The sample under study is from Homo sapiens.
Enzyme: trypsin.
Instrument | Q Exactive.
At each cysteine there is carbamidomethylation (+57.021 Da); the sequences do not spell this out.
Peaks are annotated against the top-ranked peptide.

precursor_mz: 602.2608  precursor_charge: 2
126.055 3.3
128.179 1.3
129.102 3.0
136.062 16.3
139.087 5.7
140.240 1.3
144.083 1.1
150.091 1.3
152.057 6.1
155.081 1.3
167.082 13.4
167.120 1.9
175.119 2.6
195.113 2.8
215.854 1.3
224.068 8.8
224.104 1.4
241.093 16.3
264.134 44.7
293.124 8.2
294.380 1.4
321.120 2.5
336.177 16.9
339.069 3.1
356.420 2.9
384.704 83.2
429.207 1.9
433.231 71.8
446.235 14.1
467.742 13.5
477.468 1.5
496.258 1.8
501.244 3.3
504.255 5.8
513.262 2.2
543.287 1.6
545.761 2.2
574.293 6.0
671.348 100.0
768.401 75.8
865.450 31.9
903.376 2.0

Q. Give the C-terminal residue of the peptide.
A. R, arginine.

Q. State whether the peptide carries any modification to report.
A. Yes. Mods: phosphorylation on S3.

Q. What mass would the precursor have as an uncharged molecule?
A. In daltons, 1202.507, from (m/z − 1.00728) × 2.

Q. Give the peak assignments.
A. 175.119 y1 +R; 446.235 y4 +PSS; 574.293 y6 +GA; 671.348 y7 +P; 336.177 y7²⁺; 768.401 y8 +P; 384.704 y8²⁺; 865.450 y9 +P; 433.231 y9²⁺; 339.069 b3 +NGS[+79.9663]; 429.207 y4-NH3; 467.742 y10-H3PO4²⁺; 241.093 b3-H3PO4; 155.081 internal PG; 167.120 internal PP-CO; 195.113 internal PP

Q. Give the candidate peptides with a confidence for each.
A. NGS[+79.9663]PPPGAPSSR
Match probability: 99%

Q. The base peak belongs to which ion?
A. mz=671.348; ion=y7; description=the last 7 residues (PGAPSSR), charge 1+

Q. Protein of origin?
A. TSC22 domain family protein 4 (TSC22D4, Q9Y3Q8), residues 60 to 71.

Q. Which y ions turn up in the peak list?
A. y1, y4, y6, y7, y8 and y9.

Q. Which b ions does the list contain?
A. b3.